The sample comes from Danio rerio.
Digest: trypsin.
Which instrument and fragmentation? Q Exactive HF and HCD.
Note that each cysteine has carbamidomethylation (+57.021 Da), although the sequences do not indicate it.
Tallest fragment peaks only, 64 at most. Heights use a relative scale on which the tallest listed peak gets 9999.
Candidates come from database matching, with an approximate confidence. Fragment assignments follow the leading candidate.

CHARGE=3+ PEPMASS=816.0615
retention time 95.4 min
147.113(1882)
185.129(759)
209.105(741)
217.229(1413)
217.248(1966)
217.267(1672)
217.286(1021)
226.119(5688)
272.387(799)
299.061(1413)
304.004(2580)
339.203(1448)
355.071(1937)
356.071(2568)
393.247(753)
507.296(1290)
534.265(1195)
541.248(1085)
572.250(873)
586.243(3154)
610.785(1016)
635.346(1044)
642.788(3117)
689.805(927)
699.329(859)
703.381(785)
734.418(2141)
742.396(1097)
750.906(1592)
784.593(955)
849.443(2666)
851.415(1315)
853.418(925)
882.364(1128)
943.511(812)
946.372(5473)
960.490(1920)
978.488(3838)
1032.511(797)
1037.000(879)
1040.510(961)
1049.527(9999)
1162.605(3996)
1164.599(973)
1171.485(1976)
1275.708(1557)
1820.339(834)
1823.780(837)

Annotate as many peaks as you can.
147.113 (y1), 393.247 (y3), 507.296 (y4), 635.346 (y5), 734.418 (y6), 849.443 (y7), 978.488 (y8), 1049.527 (y9), 1162.605 (y10), 1275.708 (y11), 750.906 (y13 2+), 541.248 (b6), 946.372 (b9), 1171.485 (b11), 586.243 (b11 2+), 642.788 (b12 2+), 699.329 (b13 2+), 960.490 (y8-H2O), 1032.511 (y9-NH3), 742.396 (y13-NH3 2+), 185.129 (int. LA), 226.119 (int. PQ), 339.203 (int. PQL)

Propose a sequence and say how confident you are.
GGHFAAM[+15.9949]EEPQLLAEDVQNFVK (0.99)

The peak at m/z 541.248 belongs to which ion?
The m/z 541.248 peak is b6, meaning the first 6 residues (GGHFAA), charge 1+.